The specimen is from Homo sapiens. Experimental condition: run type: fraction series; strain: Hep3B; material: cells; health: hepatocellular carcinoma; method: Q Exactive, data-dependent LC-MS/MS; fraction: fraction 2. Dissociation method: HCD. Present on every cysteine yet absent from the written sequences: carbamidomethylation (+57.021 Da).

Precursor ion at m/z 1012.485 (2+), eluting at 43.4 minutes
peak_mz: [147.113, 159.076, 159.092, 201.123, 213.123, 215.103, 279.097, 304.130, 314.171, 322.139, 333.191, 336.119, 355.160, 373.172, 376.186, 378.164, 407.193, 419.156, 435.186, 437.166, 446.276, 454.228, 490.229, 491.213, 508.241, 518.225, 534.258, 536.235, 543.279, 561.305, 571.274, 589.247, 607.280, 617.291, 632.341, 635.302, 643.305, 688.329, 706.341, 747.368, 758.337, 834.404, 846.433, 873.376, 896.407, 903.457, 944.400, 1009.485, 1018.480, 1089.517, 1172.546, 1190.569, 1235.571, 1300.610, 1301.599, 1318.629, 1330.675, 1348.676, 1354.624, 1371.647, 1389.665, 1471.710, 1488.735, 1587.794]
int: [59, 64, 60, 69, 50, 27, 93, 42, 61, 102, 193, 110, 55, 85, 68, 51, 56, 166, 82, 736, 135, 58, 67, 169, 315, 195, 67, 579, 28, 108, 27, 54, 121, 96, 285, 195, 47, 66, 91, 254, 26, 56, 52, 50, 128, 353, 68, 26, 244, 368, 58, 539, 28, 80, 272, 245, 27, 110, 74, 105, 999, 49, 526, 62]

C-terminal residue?
Lysine, symbol K.

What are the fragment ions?
1389.67 (y13), 437.17 (b4), 536.24 (b5), 1190.57 (y11), 1488.74 (y14), 1089.52 (y10), 903.46 (y8), 508.24 (a5), 632.34 (y5), 1301.60 (y12-NH3), 747.37 (y6), 1318.63 (y12), 1018.48 (y9), 635.30 (b6), 518.23 (b5-H2O), 333.19 (y2), 419.16 (b4-H2O), 446.28 (y3), 336.12 (int GYD), 561.31 (y4), 1371.65 (y13-H2O), 322.14 (b3), 617.29 (b6-H2O), 279.10 (int YD), 706.34 (b7), 435.19 (int GYDV), 1300.61 (y12-H2O), 688.33 (b7-H2O), 159.08 (b2), 1587.79 (y15), 314.17 (int DVV), 159.09 (imm W), 147.11 (y1), 834.40 (b8), 846.43 (y7), 378.16 (int YDV), 1471.71 (y14-NH3), 304.13 (b3-H2O), 215.10 (int DV)

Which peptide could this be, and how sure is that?
TGYDVVAQTADGVDADLWK
Confidence in the match: confident, 99%

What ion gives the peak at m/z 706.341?
m/z 706.341: b7, the first 7 residues (TGYDVVA), charge 1+.